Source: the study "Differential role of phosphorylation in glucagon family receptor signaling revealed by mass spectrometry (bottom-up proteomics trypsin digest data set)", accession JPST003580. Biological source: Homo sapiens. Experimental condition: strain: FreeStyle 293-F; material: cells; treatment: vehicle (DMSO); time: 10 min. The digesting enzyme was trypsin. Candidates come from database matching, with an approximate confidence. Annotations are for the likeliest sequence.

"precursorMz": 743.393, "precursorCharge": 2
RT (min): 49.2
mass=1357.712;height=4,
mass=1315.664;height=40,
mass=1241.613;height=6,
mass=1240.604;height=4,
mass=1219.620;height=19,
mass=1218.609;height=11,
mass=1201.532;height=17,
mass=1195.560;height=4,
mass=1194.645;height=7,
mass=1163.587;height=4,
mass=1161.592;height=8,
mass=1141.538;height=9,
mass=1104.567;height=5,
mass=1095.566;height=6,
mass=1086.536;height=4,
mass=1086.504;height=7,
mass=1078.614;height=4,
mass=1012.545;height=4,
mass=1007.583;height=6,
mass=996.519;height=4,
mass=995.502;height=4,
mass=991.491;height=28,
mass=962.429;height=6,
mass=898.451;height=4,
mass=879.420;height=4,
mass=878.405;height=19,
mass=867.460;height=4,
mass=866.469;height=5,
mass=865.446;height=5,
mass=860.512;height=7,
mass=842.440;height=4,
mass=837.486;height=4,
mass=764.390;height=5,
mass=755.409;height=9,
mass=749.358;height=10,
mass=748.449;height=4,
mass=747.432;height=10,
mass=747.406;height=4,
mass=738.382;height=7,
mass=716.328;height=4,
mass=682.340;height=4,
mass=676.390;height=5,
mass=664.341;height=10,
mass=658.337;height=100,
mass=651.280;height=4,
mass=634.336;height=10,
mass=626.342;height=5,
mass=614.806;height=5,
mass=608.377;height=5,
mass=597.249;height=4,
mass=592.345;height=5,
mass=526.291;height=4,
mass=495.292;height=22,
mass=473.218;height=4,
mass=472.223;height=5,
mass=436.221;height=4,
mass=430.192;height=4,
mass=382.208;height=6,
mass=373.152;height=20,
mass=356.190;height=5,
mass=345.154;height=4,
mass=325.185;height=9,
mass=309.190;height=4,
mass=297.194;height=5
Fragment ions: [(634.336, "y5"), (749.358, "y6"), (878.405, "y7"), (991.491, "y8"), (1104.567, "y9"), (1161.592, "y10"), (1218.609, "y11"), (1315.664, "y12"), (658.337, "y12(2+)"), (325.185, "b3"), (382.208, "b4"), (495.292, "b5"), (608.377, "b6"), (297.194, "a3")]
Sequence: [+57.0215]-IPGGIIEDSC[+57.0215]VLR
Estimated probability: 0.90
Chemical formula: C63H108N18O21S | Share of listed intensity explained: 49% | Bond coverage: 8 of 12 | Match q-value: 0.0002 | Source protein: T-complex protein 1 subunit gamma (CCT3, P49368) | Taxon: Homo sapiens | Observed mass: 1484.771 Da | Stretches of unproven order: S9-R13